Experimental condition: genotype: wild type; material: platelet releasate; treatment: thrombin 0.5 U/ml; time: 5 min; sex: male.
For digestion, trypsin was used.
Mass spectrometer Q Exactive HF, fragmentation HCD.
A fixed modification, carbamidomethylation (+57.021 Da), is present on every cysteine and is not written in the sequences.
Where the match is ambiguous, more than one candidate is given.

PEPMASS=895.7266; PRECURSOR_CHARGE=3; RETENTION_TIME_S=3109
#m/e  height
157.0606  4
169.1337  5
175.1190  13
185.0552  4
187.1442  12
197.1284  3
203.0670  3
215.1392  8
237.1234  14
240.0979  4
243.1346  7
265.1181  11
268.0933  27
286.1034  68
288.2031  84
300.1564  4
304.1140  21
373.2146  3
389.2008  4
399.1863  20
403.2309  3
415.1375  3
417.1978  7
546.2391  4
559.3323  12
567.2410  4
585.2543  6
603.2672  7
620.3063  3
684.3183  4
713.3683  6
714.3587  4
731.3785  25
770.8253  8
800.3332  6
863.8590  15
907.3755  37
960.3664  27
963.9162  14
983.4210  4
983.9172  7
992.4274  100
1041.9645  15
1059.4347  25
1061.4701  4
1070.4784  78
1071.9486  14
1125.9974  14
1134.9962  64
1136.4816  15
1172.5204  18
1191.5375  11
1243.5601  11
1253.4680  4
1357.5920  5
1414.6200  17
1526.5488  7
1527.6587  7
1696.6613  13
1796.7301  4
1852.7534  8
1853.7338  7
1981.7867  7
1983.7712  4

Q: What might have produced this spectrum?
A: DSTIEGVGISGEFCENSGDGDRDIR
Certainty: firm, 99%

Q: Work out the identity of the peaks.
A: 175.1190 (y1), 288.2031 (y2), 403.2309 (y3), 559.3323 (y4), 731.3785 (y6), 770.8253 (y13²⁺), 863.8590 (y15²⁺), 907.3755 (y16²⁺), 963.9162 (y17²⁺), 992.4274 (y18²⁺), 1041.9645 (y19²⁺), 1070.4784 (y20²⁺), 1134.9962 (y21²⁺), 1191.5375 (y22²⁺), 203.0670 (b2), 304.1140 (b3), 417.1978 (b4), 546.2391 (b5), 603.2672 (b6), 713.3683 (y6-H2O), 714.3587 (y6-NH3), 1796.7301 (y16-NH3), 983.4210 (y18-H2O²⁺), 983.9172 (y18-NH3²⁺), 1061.4701 (y20-H2O²⁺), 1125.9974 (y21-H2O²⁺), 185.0552 (b2-H2O), 286.1034 (b3-H2O), 399.1863 (b4-H2O), 585.2543 (b6-H2O), 684.3183 (b7-H2O), 389.2008 (a4), 187.1442 (int. TI-CO), 197.1284 (int. TI-H2O), 215.1392 (int. TI), 243.1346 (int. IE), 300.1564 (int. IEG)
Likely interfering peptide: TYLGNALVCTCYGGSR, 2+, precursor 896.41. Ions: 265.1181 (b2), 620.3063 (b6), 800.3332 (y7), 960.3664 (y8), 1059.4347 (y9), 1172.5204 (y10), 1243.5601 (y11), 1357.5920 (y12), 1414.6200 (y13)